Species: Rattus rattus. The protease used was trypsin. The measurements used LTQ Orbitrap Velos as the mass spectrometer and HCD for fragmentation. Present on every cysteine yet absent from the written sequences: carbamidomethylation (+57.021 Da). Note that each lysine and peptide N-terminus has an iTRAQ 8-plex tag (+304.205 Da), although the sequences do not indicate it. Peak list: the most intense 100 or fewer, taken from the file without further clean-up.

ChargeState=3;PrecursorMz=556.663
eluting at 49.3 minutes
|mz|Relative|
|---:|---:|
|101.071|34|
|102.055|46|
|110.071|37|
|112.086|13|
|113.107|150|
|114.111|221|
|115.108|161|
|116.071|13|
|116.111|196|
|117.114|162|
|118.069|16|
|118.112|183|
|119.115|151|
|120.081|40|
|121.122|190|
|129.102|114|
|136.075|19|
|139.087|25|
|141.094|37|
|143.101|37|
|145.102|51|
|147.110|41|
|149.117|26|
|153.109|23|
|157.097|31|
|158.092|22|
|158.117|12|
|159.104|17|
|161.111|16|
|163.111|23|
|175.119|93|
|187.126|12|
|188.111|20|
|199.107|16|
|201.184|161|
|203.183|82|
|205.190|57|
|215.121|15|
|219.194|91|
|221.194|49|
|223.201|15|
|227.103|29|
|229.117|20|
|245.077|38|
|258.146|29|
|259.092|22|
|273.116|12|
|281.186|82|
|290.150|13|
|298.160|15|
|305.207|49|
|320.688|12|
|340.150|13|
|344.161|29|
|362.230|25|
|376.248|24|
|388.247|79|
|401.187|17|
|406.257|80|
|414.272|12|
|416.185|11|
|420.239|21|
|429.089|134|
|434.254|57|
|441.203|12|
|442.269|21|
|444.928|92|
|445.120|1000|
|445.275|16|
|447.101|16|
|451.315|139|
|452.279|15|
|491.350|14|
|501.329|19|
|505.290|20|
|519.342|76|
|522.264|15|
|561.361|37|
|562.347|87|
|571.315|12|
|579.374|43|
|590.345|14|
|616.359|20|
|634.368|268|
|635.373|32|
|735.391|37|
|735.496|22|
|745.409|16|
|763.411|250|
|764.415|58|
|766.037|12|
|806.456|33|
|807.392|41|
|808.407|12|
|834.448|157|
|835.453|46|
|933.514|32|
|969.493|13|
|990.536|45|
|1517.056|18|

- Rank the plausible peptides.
  TLDEAVGVQK
Chance of being right: 99%

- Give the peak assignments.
  101.07 imm Q; 102.06 imm E; 113.11 reporter; 114.11 reporter; 115.11 reporter; 116.11 reporter; 117.11 reporter; 118.11 reporter; 119.12 reporter; 121.12 reporter; 305.21 intact tag; 406.26 b1; 451.32 y1; 491.35 a2; 501.33 b2-H2O; 519.34 b2; 561.36 y2-H2O; 562.35 y2-NH3; 579.37 y2; 616.36 b3-H2O; 634.37 b3; 635.37 b3 isotope; 763.41 b4; 764.42 b4 isotope; 806.46 a5; 834.45 b5; 835.45 b5 isotope; 933.51 b6; 990.54 b7

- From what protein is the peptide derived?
  Ribosomal protein S6 kinase related (Bltp2, F1LSX1, Rattus norvegicus), residues 837 to 846 (other genes whose proteins hold it: 1).

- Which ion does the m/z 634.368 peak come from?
  Identity of m/z 634.368: b3 - the first 3 residues (TLD), charge 1+.

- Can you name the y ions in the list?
  y1 and y2.

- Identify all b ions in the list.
  b1, b2, b3, b4, b5, b6 and b7.